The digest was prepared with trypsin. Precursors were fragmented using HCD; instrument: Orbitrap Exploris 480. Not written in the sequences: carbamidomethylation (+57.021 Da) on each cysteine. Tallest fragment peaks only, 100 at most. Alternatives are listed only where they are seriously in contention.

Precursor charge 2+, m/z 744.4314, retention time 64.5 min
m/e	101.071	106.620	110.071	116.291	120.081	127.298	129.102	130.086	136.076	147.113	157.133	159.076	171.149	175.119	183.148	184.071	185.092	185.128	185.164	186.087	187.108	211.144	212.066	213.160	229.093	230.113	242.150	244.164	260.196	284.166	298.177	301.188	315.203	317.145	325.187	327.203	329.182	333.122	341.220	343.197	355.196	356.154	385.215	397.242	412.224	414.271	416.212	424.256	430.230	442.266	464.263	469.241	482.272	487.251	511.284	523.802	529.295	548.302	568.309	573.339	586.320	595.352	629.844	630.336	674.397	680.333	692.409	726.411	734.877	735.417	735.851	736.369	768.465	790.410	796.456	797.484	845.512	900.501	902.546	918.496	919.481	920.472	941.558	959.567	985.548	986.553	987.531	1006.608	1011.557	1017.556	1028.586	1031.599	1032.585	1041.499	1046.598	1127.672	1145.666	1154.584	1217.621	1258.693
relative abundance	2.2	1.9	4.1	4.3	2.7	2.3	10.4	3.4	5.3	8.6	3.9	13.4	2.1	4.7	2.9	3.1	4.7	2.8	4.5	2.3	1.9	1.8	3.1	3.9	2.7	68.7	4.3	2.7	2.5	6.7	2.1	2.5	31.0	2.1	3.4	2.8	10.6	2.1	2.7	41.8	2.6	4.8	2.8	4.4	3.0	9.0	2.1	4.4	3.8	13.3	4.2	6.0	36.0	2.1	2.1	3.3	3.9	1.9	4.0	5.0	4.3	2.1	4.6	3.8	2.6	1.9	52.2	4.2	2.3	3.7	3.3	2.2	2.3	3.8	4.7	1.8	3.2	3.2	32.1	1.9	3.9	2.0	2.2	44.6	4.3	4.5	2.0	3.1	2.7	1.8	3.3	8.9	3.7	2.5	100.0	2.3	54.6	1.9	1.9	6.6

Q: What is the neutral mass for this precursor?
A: 1486.848 Da; that is (m/z − 1.00728) times 2.

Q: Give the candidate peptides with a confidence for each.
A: TGAIVSGPIPLPTHK (prob. 99%)

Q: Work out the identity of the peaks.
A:
1046.598: y10+
230.113: b3+
1145.666: y11+
692.409: y6+
959.567: y9+
343.197: b4+
482.272: y4+
902.546: y8+
315.203: a4+
159.076: b2+
442.266: b5+
129.102: y1-H2O+
414.271: a5+
147.113: y1+
573.339: y11++
796.456: b9+
185.164: internal IV-CO
424.256: b5-H2O+
242.150: internal GAI
586.320: b7+
464.263: y4-H2O+
110.071: immonium H
568.309: b7-H2O+
157.133: internal AI-CO
529.295: b6+
213.160: internal IV
130.086: y1-NH3+
325.187: b4-H2O+
523.802: y10++
1028.586: y10-H2O+
183.148: internal PI-CO
385.215: y3+
185.128: internal AI
341.220: internal GAIV
355.196: internal SGPI
674.397: y6-H2O+
768.465: a9+
941.558: y9-H2O+
511.284: b6-H2O+
595.352: y5+
187.108: internal VS
211.144: internal PI

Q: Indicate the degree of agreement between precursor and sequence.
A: Calculation gives m/z 744.4327, hence an error of -1.7 ppm.

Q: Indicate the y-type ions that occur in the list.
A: y1, y3, y4, y5, y6, y8, y9, y10 and y11.

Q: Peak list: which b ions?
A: b2, b3, b4, b5, b6, b7 and b9.